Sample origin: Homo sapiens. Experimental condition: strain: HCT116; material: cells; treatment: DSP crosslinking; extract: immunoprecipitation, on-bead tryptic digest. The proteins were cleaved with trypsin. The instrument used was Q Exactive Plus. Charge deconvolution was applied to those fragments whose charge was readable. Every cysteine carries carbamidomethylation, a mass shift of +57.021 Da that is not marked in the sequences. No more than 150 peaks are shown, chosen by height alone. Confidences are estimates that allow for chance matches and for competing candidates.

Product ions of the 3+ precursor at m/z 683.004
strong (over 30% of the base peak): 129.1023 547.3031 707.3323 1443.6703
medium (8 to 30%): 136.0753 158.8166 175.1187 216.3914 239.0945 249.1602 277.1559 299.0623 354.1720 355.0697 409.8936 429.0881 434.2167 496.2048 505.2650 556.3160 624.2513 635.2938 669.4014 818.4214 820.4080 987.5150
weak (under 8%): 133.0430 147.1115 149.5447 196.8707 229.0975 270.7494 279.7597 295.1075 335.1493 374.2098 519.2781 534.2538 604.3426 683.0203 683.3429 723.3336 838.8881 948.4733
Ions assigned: 133.0430 immonium C(cam), 136.0753 immonium Y, 175.1187 y1, 249.1602 a2, 277.1559 b2, 335.1493 y2, 354.1720 y5²⁺, 434.2167 y3, 496.2048 internal-PPEGD, 547.3031 y4, 707.3323 y5, 820.4080 y6, 948.4733 y8, 1443.6703 y13
Top candidate: YLVVEPPEGDGALCLVCR (confidence 0.98)
Calculated monoisotopic mass: 2045.9914 Da
Share of listed intensity explained: 55%
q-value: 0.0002
Species: Homo sapiens
Precursor neutral mass: 2045.990 Da